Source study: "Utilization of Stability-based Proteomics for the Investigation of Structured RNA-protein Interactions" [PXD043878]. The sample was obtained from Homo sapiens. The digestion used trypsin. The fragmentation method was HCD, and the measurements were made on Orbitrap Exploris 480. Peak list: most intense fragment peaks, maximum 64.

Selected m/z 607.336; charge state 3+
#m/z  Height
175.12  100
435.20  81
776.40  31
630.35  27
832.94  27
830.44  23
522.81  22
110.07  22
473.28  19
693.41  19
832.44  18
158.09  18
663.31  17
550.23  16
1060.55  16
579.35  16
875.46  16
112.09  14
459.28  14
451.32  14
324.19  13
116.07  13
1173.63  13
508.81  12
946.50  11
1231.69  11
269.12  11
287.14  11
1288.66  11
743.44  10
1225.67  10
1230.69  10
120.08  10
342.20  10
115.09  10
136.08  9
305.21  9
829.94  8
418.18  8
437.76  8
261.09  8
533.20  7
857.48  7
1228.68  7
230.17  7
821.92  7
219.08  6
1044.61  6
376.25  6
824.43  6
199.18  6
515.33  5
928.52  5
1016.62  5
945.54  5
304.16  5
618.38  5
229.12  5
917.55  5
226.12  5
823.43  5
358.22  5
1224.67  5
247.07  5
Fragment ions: imm R-NH3 = 112.09, y1-NH3 = 158.09, y1 = 175.12, DM-CO internal = 219.08, DI internal = 229.12, DM internal = 247.07, ME internal = 261.09, y2-NH3 = 287.14, y2 = 304.16, intact tag = 305.21, b3++ = 324.19, LID internal = 342.20, b1 = 376.25, y3-NH3 = 418.18, y3 = 435.20, b5++ = 437.76, b6++ = 473.28, b2-NH3 = 515.33, b7++ = 522.81, y4-NH3 = 533.20, y4 = 550.23, b8++ = 579.35, b3-NH3 = 630.35, y5 = 663.31, b10++ = 693.41, b4-NH3 = 743.44, y6 = 776.40, b5-NH3 = 857.48, y7 = 875.46, a6 = 917.55, b6-NH3 = 928.52, b6 = 945.54, y8 = 946.50, a7 = 1016.62, b7 = 1044.61, y9 = 1060.55, y10 = 1173.63, y11 = 1288.66
Match: [TMTpro]-ARDINAVLIDMER [99%]
Modifications: a TMTpro tag on the N-terminus
Molecular formula: C71[13C]7H135N21[15N]2O24S
Theoretical neutral mass: 1818.9947 Da
Explained intensity: 68%
Bonds covered: 12 of 12
From protein: Double-stranded RNA-specific adenosine deaminase (ADAR, P55265)
Residues: 327-339
Stretches of unproven order: none